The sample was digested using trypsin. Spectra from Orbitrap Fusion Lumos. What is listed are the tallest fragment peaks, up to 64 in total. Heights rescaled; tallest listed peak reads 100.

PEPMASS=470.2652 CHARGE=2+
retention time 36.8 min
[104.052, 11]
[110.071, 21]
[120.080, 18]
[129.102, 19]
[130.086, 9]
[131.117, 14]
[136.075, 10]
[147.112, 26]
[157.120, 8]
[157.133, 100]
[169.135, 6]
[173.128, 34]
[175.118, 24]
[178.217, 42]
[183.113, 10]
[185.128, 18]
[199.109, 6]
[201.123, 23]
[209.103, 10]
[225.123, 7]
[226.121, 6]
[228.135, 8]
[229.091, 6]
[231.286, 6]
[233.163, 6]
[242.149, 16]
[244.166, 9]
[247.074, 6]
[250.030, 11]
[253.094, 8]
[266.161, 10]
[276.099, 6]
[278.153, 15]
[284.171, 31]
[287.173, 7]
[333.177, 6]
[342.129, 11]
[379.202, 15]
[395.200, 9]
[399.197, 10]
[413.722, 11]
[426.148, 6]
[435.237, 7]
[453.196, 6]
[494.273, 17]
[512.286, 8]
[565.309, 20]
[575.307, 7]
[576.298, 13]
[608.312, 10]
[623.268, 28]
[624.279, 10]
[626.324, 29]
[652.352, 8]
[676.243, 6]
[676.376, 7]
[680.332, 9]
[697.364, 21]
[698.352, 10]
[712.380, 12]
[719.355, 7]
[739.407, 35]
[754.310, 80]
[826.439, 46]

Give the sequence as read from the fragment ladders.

The precursor ion (m/z 470.2652, charge 2+) has a neutral mass of 938.516 Da.

Reading from the C-terminal end, the y series starts at water plus a proton (19.018):
y1 147.112: +128.094 = K
y2 284.171: +137.059 = H
y3 399.197: +115.026 = D
y4 512.286: +113.089 = L/I
y5 626.324: +114.038 = N
y6 739.407: +113.083 = L/I
y7 826.439: +87.032 = S
The gap from the last y ion to the whole peptide (MH+) is 113.08, which corresponds to L/I

For the matched peptide, LSLNLDHK, the calculated mass is 938.519 Da. Caveat: nothing in these steps tells L from I.

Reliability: confident, 99%
Annotation: 147.112 -> y1, 284.171 -> y2, 399.197 -> y3, 512.286 -> y4, 626.324 -> y5, 739.407 -> y6, 826.439 -> y7, 413.722 -> y7(2+), 201.123 -> b2, 129.102 -> y1-H2O, 130.086 -> y1-NH3, 266.161 -> y2-H2O, 494.273 -> y4-H2O, 608.312 -> y5-H2O, 183.113 -> b2-H2O, 173.128 -> a2, 110.071 -> imm(H)